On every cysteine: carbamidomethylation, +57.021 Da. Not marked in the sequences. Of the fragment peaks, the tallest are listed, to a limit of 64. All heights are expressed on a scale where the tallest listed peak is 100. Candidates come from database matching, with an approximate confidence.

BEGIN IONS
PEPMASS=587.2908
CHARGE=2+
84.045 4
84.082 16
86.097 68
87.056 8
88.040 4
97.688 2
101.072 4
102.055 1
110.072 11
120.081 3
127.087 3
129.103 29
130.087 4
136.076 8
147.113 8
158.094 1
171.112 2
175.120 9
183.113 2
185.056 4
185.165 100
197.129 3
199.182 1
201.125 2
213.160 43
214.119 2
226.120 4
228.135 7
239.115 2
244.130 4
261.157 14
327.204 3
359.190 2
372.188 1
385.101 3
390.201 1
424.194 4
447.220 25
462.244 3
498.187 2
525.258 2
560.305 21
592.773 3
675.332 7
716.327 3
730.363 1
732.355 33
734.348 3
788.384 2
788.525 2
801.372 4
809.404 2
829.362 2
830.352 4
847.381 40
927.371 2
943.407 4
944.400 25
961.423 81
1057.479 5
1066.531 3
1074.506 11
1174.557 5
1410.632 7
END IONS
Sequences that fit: {"VLNN(+0.98)GDLGENK": "very high"}
Mods: deamidation on N4
Elemental formula: C48H80N14O20
Theoretical neutral mass: 1172.5673 Da
Explained intensity: 83%
Bonds covered: 10 of 10
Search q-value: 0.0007
Fragment assignments:
84.045: imm E-H2O
84.082: imm K-NH3
86.097: imm L/I
87.056: imm N
88.040: imm D
102.055: imm E
129.103: y1-H2O
130.087: y1-NH3
147.113: y1
171.112: internal-LG
185.165: a2
213.160: b2
228.135: internal-LN
244.130: y2-NH3
261.157: y2
327.204: b3
372.188: y3-H2O
390.201: y3
424.194: y8++
447.220: y4
560.305: y5
675.332: y6
732.355: y7
830.352: y8-NH3
847.381: y8
943.407: y9-H2O
944.400: y9-NH3
961.423: y9
1057.479: y10-NH3
1074.506: y10

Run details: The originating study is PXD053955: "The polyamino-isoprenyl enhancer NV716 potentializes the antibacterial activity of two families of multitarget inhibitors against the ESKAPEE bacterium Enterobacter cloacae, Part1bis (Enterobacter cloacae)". Species sampled: Enterobacter cloacae. Sample conditions: strain: ATCC 23355; material: cell lysate; extract: streptavidin enrichment of click-labelled proteins. The digestion used trypsin. What were the spectra measured on? Q Exactive Plus. Processing: isotope clusters collapsed and converted to charge 1; other peaks left as measured.